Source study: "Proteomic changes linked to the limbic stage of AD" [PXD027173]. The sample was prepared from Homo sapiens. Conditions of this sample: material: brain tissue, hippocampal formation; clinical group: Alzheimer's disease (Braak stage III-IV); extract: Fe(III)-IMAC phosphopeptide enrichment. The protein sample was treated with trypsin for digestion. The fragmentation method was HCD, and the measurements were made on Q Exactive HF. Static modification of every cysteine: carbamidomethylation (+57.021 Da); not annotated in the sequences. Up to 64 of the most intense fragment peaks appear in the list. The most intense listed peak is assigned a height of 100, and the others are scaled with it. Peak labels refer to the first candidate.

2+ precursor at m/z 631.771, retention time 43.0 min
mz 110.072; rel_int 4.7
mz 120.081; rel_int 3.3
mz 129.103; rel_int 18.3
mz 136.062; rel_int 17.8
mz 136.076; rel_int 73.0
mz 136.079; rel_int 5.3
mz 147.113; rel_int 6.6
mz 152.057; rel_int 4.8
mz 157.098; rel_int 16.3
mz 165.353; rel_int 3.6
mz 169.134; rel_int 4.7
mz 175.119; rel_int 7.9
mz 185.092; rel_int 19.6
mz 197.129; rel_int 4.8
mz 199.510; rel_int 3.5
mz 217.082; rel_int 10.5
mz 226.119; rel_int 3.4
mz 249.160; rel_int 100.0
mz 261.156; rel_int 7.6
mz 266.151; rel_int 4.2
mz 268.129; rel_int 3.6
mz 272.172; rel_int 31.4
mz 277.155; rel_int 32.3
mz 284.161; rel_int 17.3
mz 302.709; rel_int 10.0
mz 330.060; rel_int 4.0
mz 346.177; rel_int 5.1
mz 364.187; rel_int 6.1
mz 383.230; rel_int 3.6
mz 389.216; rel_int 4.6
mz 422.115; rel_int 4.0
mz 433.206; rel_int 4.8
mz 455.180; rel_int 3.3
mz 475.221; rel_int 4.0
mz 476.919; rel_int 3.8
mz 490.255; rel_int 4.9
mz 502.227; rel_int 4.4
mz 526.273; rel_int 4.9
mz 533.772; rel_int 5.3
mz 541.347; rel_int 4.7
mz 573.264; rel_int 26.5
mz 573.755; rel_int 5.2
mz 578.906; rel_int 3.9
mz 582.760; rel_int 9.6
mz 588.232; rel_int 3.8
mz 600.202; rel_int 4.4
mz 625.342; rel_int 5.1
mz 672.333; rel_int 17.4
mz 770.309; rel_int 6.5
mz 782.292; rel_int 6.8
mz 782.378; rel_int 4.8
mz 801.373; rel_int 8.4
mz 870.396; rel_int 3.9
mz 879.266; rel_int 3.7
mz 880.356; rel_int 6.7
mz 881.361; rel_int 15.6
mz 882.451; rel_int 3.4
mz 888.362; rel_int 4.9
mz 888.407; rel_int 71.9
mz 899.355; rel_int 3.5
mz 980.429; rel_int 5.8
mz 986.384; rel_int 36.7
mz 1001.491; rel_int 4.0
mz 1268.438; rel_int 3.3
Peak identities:
129.10  y(1)-18
136.08  imm(Y)
147.11  y(1)
217.08  SE internal
249.16  a(2)
261.16  y(2)
277.16  b(2)
346.18  b(3)-18
364.19  b(3)
433.21  y(4)
475.22  b(4)-18
502.23  y(5)-98
573.26  y(6)-98
600.20  y(5)
672.33  y(7)-98
770.31  y(7)
801.37  y(8)-98
888.41  y(9)-98
899.36  y(8)
986.38  y(9)
1001.49  y(10)-98
Top candidate: YLSEVAS[Phospho]GDNK
Match probability: 0.99
Monoisotopic mass: 1261.5228 Da
Intensity explained: 60%
Bonds covered: 7 of 10
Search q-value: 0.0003
Species: Homo sapiens
Measured neutral mass: 1261.527 Da